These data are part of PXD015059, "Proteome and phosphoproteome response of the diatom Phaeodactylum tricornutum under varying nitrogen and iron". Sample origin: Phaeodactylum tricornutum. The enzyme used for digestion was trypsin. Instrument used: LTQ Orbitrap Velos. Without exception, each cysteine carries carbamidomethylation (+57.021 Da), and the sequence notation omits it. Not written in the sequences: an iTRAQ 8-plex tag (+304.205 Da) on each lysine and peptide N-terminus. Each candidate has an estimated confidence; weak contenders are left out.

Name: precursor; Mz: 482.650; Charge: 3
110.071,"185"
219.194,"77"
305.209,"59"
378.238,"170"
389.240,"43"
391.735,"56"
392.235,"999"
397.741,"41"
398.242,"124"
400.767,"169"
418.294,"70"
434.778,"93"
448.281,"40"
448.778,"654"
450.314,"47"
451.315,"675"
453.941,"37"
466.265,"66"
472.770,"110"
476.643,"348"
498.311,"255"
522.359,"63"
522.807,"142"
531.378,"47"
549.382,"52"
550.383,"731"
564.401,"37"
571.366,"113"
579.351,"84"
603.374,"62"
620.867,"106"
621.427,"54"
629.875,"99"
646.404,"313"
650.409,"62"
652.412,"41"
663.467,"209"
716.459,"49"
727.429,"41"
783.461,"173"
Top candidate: IIDHLVK
Confidence: very strong
Runners-up: none close
PTMs: only the fixed ones
Matched intensity: 72%
Backbone bonds with an ion: 6 of 6
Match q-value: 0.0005
Identified fragments: imm H = 110.071 | whole tag = 305.209 | b4^2 = 392.235 | y4^2 = 400.767 | b1 = 418.294 | b5^2 = 448.778 | y1 = 451.315 | p-H2O^3 = 476.643 | b6^2 = 498.311 | b2 = 531.378 | y2 = 550.383 | b3 = 646.404 | y3 = 663.467 | b4 = 783.461